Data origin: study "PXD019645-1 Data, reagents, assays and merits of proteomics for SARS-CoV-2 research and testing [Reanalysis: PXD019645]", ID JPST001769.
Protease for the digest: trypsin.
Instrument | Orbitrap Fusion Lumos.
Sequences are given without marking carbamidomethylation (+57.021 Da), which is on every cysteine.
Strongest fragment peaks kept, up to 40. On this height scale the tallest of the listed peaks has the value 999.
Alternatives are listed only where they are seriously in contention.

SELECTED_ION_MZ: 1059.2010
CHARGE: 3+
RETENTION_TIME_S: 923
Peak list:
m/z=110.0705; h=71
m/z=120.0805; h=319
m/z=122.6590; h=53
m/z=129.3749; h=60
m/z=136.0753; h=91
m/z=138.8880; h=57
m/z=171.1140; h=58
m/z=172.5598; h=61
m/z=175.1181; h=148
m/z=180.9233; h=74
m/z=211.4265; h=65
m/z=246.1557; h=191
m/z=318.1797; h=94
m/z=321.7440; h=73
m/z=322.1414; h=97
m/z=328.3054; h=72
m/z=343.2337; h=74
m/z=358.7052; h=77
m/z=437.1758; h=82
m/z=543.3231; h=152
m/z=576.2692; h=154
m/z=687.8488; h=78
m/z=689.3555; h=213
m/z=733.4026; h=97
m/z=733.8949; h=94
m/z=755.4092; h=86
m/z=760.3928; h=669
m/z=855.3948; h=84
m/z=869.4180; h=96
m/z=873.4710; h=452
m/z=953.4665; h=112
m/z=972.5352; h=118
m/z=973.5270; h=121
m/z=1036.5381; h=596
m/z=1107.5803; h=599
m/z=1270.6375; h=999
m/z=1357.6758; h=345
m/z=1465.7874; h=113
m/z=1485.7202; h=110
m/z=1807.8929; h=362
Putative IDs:
1. LGFVSAFLHPSDPPPGAQSYAYLALNSEAR, probability 0.99
Modifications: none
Elemental formula: C146H215N37O43
Calculated monoisotopic mass: 3174.5774 Da
Precursor error: +1.2 ppm
Matched intensity: 79%
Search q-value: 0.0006
Precursor neutral mass: 3174.581 Da
Order taken from the database: L1-G2, V4-H9, P10-P13, P14-A17, N26-E28
Ion assignments: 110.0705 -> immonium H; 120.0805 -> immonium F; 136.0753 -> immonium Y; 171.1140 -> b2; 175.1181 -> y1; 246.1557 -> y2; 318.1797 -> b3; 322.1414 -> internal SYA; 437.1758 -> internal HPSD; 576.2692 -> y5; 689.3555 -> y6; 760.3928 -> y7; 873.4710 -> y8; 953.4665 -> b19 2+; 972.5352 -> b9; 1036.5381 -> y9; 1107.5803 -> y10; 1270.6375 -> y11; 1357.6758 -> y12; 1485.7202 -> y13; 1807.8929 -> y17